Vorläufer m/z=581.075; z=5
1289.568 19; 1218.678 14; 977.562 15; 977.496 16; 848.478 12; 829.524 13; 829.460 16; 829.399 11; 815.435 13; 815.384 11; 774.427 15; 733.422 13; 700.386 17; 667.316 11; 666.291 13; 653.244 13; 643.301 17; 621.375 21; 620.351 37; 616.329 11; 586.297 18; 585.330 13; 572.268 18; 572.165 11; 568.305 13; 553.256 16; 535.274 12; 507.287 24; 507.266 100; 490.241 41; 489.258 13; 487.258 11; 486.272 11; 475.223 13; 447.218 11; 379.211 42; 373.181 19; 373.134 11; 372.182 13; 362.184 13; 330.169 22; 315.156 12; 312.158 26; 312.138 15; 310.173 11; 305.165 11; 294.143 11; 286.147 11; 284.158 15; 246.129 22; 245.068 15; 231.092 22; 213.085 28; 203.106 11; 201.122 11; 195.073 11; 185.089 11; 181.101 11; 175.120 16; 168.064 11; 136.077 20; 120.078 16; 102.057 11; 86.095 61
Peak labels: 175.120 = y1 +R, 379.211 = y3 +GF, 507.266 = y4 +Q, 620.351 = y5 +I, 733.422 = y6 +I, 848.478 = y7 +D, 977.496 = y8 +E, 489.258 = y8^2+, 1218.678 = y10 +LK, 774.427 = y13^2+ +TEV, 330.169 = b3 +ETV, 305.165 = y2-17, 362.184 = y3-17, 490.241 = y4-17, 213.085 = b2-18, 312.158 = b3-18, 475.223 = b4-18, 102.057 = a1, 203.106 = a2, 201.122 = internal-TV, 86.095 = imm L/I, 120.078 = imm F, 136.077 = imm Y
Likeliest peptide: ETVYC(cam)LNDDDETEVLKEDIIQGFR
Conf.: 90%
Next best: none
Formula: C124H193N31O47S | Monoisotopic mass: 2900.3386 Da | Bonds covered: 10 of 23 | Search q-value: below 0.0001 | Stretches of unproven order: E1-V3, Y4-E11, T12-V14, L15-K16, G22-F23

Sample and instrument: The sample analysed here came from Homo sapiens. The sample: material: induced pluripotent stem cells; strain: 32R1-P32. Proteins were cut into peptides with trypsin. Acquisition instrument: TripleTOF 5600.